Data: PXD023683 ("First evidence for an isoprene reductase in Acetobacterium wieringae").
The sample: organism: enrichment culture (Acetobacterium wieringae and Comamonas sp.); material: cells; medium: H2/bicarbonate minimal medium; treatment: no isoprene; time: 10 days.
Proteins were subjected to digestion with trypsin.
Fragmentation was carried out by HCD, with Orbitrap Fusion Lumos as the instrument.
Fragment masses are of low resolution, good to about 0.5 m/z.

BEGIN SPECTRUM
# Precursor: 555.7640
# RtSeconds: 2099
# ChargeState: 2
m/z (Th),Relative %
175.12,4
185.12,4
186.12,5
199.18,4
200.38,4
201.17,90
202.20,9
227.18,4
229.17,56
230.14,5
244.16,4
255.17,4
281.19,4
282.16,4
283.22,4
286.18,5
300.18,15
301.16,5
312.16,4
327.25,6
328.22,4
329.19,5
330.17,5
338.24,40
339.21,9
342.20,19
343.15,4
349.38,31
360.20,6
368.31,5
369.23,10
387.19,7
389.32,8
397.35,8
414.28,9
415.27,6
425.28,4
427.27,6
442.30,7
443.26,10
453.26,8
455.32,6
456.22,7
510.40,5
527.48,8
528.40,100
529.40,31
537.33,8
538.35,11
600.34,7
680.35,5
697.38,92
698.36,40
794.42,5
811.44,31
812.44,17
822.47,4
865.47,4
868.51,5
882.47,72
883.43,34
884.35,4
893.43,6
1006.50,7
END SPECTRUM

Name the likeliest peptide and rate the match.
1. DIANPFDYR, probability 99%

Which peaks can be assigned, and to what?
- y1, 175.12
- y2, 338.24
- y3, 453.26
- y4, 600.34
- y5, 697.38
- y5^2, 349.38
- y6, 811.44
- y7, 882.47
- b2, 229.17
- b3, 300.18
- b4, 414.28
- y5-NH3, 680.35
- y6-NH3, 794.42
- y7-NH3, 865.47
- b3-H2O, 282.16
- a2, 201.17
- y5 13C, 698.36
- y6 13C, 812.44
- y7 13C, 883.43

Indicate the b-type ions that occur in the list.
b2, b3 and b4.

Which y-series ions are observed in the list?
y1, y2, y3, y4, y5, y6 and y7.

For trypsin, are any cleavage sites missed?
Zero missed sites.